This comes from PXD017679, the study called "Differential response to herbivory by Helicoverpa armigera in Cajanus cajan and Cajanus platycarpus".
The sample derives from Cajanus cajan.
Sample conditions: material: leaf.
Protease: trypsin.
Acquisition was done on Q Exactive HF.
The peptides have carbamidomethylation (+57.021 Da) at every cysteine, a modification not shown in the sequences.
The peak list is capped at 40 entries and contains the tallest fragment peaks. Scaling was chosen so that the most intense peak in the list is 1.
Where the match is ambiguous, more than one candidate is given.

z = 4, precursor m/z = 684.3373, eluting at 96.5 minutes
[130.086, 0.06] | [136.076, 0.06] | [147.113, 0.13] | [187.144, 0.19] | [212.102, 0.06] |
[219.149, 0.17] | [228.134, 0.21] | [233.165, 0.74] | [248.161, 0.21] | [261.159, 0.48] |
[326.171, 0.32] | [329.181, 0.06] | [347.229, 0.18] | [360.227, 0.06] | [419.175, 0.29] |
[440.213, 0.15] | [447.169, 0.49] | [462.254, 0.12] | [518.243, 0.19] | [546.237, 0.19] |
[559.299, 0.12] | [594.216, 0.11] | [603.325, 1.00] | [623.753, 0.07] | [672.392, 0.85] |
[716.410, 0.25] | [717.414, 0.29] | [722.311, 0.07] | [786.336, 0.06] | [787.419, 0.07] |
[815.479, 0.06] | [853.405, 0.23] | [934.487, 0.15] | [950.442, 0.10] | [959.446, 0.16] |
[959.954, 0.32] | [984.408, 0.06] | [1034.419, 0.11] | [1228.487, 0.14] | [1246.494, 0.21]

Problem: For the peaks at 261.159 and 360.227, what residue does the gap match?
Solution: A difference of 99.068 is observed; it matches valine (V), residue mass 99.068.

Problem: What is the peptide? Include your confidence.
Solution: LFVQTIDPDHEDKFDFDPLDVTK (0.99)

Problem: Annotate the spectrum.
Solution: y1 (147.113); y2 (248.161); y3 (347.229); y4 (462.254); y6 (672.392); y7 (787.419); y8 (934.487); y14^2 (853.405); y16^2 (959.446); b2 (261.159); b3 (360.227); y1-NH3 (130.086); y16-H2O^2 (950.442); a2 (233.165); int(VQ) (228.134); int(IDP) (326.171); int(VQT) (329.181); int(PDHED) (594.216); int(PDHEDK) (722.311); y16^2 isotope (959.954)

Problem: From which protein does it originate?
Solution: Catalase (KK1_030561, A0A151RZ96), residues 266 to 288.

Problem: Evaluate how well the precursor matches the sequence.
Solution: By calculation the m/z is 684.3366, which means an error of +1.0 ppm.

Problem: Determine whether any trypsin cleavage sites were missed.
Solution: 1 missed: after K13.

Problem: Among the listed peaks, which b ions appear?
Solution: b2 and b3.